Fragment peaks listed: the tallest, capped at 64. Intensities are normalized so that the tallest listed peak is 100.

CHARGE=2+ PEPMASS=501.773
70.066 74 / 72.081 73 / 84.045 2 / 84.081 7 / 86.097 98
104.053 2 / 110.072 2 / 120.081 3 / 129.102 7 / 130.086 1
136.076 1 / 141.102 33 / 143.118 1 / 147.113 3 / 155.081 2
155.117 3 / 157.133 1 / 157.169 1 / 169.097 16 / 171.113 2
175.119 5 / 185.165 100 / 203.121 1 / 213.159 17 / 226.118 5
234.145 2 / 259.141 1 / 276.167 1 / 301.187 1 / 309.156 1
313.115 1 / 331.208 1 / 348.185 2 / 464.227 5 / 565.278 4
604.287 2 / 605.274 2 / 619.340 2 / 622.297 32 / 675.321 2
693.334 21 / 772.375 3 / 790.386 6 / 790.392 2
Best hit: LVPAGTGMTR
Confidence: 99%
PTMs: none
Chemical formula: C42H75N13O13S
Matched intensity: 91%
Cleavages seen: 7 of 9
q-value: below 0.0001
Protein match: DNA-directed RNA polymerase subunit beta' (rpoC, A0A0B6AHY8)
Position in protein: 1170-1179
Annotation:
imm. P	70.066
imm. V	72.081
imm. L/I	86.097
imm. M	104.053
internal PA-CO	141.102
internal PA	169.097
y1	175.119
a2	185.165
b2	213.159
internal PAG	226.118
y2-NH3	259.141
y2	276.167
y4	464.227
y5	565.278
y6-H2O	604.287
y6-NH3	605.274
y6	622.297
y7-H2O	675.321
y7	693.334
y8-H2O	772.375
y8	790.386

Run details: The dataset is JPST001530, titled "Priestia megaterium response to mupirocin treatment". The origin of the sample is Priestia megaterium NBRC 15308 = ATCC 14581. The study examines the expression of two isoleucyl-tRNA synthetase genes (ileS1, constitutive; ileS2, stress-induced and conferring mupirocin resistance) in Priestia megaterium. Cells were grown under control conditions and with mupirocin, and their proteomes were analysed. The sample: strain: NBRC 15308 (ATCC 14581). Proteins were cut into peptides with trypsin. The instrument was Q Exactive.